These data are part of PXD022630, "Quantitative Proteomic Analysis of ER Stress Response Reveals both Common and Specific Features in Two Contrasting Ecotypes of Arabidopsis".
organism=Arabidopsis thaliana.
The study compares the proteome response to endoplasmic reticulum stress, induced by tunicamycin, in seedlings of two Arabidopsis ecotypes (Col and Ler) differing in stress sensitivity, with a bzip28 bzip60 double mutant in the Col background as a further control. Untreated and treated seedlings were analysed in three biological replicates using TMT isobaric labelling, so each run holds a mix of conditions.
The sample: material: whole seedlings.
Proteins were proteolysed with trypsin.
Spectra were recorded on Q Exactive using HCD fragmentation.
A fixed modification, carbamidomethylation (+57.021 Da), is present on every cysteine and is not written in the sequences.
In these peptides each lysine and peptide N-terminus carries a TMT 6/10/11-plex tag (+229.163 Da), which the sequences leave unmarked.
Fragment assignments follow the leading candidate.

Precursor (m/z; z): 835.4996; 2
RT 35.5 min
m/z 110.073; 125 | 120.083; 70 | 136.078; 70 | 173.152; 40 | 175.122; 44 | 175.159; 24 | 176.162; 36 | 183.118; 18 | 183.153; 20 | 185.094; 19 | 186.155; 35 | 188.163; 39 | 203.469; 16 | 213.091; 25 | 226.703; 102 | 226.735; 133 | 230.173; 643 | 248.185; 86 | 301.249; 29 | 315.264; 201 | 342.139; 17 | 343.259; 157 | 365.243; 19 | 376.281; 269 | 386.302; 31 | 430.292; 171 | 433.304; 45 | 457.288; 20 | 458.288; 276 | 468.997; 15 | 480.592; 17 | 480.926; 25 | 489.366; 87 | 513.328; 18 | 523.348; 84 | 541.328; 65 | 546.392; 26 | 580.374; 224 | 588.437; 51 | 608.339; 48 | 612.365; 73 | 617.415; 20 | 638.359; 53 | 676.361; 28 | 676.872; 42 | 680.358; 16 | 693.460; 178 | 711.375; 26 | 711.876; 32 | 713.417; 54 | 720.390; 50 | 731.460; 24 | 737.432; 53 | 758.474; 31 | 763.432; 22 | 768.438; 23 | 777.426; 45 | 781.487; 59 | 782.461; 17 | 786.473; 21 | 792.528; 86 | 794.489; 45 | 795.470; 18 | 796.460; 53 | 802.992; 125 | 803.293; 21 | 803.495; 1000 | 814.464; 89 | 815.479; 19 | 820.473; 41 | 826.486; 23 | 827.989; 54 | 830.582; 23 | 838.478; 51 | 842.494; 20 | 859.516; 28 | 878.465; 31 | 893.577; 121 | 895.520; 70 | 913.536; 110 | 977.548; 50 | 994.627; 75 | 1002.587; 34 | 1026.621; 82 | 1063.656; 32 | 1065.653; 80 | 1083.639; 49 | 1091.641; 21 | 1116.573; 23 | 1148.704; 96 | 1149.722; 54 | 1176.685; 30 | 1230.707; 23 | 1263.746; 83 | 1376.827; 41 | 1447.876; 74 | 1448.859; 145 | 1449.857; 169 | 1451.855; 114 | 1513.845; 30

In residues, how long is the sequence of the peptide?
11 amino acid residues.

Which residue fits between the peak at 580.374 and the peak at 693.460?
Between the peaks lies a gap of 113.086, matching leucine or isoleucine (L/I), for which the residue mass is 113.084.

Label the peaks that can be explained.
376.281,y1
523.348,y2
580.374,y3
693.460,y4
792.528,y5
893.577,y6
994.627,y7
343.259,b1
458.288,b2
676.361,b4
878.465,b6
1148.704,y9-CH4SO
1263.746,y10-CH4SO
541.328,b3-CH4SO
612.365,b4-CH4SO
713.417,b5-CH4SO
814.464,b6-CH4SO
913.536,b7-CH4SO
1026.621,b8-CH4SO
1083.639,b9-CH4SO
1230.707,b10-CH4SO
315.264,a1
430.292,a2
803.495,prec-CH4SO^2+
826.486,prec-H2O^2+
120.083,immonium F
230.173,intact tag
815.479,b6-CH4SO M+1
1149.722,y9-CH4SO M+1

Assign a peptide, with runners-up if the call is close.
IDM[+15.9949]ATTVLGFK (prob. 99%)

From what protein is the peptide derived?
Glycolate oxidase 2 (GLO2, Q9LRS0), residues 58 to 68 (other genes whose proteins hold it: 3).

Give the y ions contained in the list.
y1, y2, y3, y4, y5, y6 and y7.

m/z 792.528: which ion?
m/z 792.528 is assigned as y5, that is, the last 5 residues (VLGFK), charge 1+.